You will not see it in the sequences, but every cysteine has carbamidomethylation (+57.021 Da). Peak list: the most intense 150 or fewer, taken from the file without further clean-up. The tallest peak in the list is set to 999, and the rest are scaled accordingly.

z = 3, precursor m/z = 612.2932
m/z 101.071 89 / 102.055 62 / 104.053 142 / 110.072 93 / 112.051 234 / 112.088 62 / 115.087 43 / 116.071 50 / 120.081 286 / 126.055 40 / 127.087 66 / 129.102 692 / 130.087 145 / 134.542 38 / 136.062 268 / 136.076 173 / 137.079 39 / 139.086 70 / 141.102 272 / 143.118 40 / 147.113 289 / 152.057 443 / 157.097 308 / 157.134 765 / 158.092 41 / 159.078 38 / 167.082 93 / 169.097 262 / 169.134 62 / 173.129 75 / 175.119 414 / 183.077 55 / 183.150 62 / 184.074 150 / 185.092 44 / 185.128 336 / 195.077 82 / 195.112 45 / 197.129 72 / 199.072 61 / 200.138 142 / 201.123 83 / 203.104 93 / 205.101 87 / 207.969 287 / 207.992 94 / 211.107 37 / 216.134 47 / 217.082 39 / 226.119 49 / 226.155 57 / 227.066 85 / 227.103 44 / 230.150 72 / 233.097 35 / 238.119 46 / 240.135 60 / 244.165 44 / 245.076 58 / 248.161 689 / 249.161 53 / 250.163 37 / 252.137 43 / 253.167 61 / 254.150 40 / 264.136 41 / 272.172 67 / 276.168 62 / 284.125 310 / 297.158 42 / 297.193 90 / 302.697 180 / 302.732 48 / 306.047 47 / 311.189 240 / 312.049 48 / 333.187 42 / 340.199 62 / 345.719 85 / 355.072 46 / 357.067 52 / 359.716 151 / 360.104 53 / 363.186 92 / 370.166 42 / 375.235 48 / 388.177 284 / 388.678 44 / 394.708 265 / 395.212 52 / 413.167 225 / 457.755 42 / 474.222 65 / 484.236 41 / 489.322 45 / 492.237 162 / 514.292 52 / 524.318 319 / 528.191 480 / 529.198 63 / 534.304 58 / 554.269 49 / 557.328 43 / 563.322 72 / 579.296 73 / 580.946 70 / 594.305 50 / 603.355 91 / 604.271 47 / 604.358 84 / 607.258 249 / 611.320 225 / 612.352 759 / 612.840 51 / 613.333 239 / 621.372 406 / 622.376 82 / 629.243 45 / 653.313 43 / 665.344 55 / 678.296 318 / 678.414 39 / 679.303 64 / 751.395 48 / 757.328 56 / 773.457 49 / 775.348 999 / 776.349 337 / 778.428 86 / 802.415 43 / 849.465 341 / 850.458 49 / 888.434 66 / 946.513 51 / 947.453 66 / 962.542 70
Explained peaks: Imm-E = 102.055; Imm-M = 104.053; y2-NH3++ = 116.071; y1-H2O = 129.102; y1-NH3 = 130.087; internal-PA-CO = 141.102; y1 = 147.113; a2 = 157.134; internal-PA = 169.097; b2 = 185.128; internal-PP = 195.112; internal-DT-H2O = 199.072; internal-AK = 200.138; internal-DT = 217.082; internal-DE-H2O = 227.066; y2-H2O = 230.150; internal-DE = 245.076; y2 = 248.161; internal-PAD = 284.125; b7-H3PO4++ = 311.189; b8-H3PO4++ = 359.716; internal-DED = 360.104; y3 = 363.186; y7++ = 388.177; y7++ iso1 = 388.678; internal-PADE = 413.167; b9++ = 474.222; y4 = 492.237; b6-H3PO4 = 524.318; internal-PADED = 528.191; internal-PADED iso1 = 529.198; b11++ = 579.296; y5 = 607.258; b7-H3PO4 = 621.372; b7-H3PO4 iso1 = 622.376; internal-PADEDT = 629.243; y6 = 678.296; y6 iso1 = 679.303; y7-H2O = 757.328; y7 = 775.348; y7 iso1 = 776.349; b9-H3PO4 = 849.465; y8 = 888.434; b9 = 947.453; b10-H3PO4 = 962.542
Putative peptide: AIAKAS[Phospho]PPMLPADEDTK - 99%
Modifications: phosphorylation on S6
Precursor error: -0.3 ppm
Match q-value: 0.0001

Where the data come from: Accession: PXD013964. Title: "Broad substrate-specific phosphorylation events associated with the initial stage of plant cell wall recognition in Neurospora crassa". The biological source of the sample is Neurospora crassa. The sample: strain: FGSC 2489; genotype: wild type; medium: Vogel's salts, pre-grown on 2% sucrose; treatment: cellobiose; dose: 0.5%; time: 2 minute; extract: IMAC phosphopeptide enrichment. Proteins were proteolysed with trypsin. Mass spectrometer: Q Exactive.